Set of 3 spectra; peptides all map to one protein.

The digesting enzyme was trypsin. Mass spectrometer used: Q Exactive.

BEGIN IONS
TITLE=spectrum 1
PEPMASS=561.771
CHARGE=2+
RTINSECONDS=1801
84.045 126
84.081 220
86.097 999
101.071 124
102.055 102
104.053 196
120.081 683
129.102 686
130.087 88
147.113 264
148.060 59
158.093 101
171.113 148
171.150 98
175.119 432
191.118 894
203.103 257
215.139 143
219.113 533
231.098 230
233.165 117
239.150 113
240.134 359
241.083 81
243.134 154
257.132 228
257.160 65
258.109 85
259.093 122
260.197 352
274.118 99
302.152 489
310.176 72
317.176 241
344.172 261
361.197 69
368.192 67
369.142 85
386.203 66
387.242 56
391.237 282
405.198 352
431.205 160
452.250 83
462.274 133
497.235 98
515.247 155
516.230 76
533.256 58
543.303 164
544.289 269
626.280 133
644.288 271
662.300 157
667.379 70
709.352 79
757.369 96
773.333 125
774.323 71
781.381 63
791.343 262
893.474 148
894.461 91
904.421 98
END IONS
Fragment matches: 84.05 [E-H2O immonium] | 84.08 [K-NH3 immonium] | 86.10 [L/I immonium] | 101.07 [Q immonium] | 102.06 [E immonium] | 120.08 [F immonium] | 148.06 [y1] | 191.12 [a2] | 219.11 [b2] | 259.09 [y2-H2O] | 368.19 [EQK-H2O internal] | 386.20 [EQK internal] | 405.20 [y3] | 515.25 [y4-H2O] | 516.23 [y4-NH3] | 533.26 [y4] | 644.29 [y5-H2O] | 662.30 [y5] | 773.33 [y6-H2O] | 774.32 [y6-NH3] | 791.34 [y6] | 904.42 [y7]
Sequence: AFIEEQKEE (0.99)

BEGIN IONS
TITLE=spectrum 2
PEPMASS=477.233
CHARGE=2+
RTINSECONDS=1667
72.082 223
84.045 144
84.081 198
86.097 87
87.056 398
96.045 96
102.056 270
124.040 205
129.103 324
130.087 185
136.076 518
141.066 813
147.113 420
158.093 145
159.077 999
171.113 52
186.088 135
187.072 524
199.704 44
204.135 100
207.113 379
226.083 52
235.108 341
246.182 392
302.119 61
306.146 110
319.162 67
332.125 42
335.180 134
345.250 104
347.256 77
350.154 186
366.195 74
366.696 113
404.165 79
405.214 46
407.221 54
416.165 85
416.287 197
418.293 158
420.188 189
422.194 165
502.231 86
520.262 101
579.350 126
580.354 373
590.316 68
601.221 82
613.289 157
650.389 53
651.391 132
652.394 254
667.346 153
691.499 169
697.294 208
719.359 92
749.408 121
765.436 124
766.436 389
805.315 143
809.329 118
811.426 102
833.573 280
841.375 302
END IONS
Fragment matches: 84.05 [E-H2O immonium] | 84.08 [K-NH3 immonium] | 86.10 [L/I immonium] | 102.06 [E immonium] | 129.10 [y1-H2O] | 130.09 [y1-NH3] | 136.08 [Y immonium] | 147.11 [y1] | 204.14 [y2] | 207.11 [a2] | 235.11 [b2] | 319.16 [y3] | 590.32 [y6] | 719.36 [y7]
Sequence: AYEISADGK (0.99)
Probable second peptide in the scan: GENAYAVVK, charge 2, m/z 475.75; its peaks: 187.07 [b2] | 246.18 [y2] | 345.25 [y3] | 416.29 [y4] | 579.35 [y5] | 650.39 [y6]

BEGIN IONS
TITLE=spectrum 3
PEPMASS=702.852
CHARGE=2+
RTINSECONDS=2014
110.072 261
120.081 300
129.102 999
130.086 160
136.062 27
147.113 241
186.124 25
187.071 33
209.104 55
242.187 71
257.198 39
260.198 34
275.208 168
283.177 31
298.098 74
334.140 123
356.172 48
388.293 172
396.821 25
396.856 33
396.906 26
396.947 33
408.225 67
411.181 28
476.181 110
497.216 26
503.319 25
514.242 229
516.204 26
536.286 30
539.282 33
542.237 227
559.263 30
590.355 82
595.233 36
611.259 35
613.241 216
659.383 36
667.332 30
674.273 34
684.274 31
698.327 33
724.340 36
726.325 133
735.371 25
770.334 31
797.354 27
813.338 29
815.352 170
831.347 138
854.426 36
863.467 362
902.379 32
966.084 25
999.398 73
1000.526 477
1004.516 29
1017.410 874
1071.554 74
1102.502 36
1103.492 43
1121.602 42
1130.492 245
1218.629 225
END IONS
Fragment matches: 110.07 [H immonium] | 120.08 [F immonium] | 129.10 [y1-H2O] | 130.09 [y1-NH3] | 147.11 [y1] | 187.07 [b2] | 209.10 [AH internal] | 242.19 [IK internal] | 257.20 [y2-H2O] | 275.21 [y2] | 298.10 [HC[Carbamidomethyl] internal] | 334.14 [b3] | 356.17 [FAH internal] | 388.29 [y3] | 411.18 [HC[Carbamidomethyl]I internal] | 476.18 [C[Carbamidomethyl]ISD internal] | 503.32 [y4] | 514.24 [a5] | 516.20 [FAHC[Carbamidomethyl] internal] | 536.29 [y9^2+] | 542.24 [b5] | 590.36 [y5] | 667.33 [y11^2+] | 815.35 [b7] | 863.47 [y7] | 902.38 [b8] | 999.40 [b9-H2O] | 1000.53 [y8] | 1017.41 [b9] | 1071.55 [y9] | 1102.50 [a10] | 1130.49 [b10] | 1218.63 [y10]
Sequence: ADFAHC[Carbamidomethyl]ISDIKK (0.99)

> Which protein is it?
Elongation factor G (fusA, A0A0B7GUM4, Treponema phagedenis).

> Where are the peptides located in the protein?
ADFAHCISDIKK (140-151), AYEISADGK (181-189), AFIEEQKEE (685-693).

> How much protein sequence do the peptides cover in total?
The peptides include 30 of the 693 residues of the protein (4%).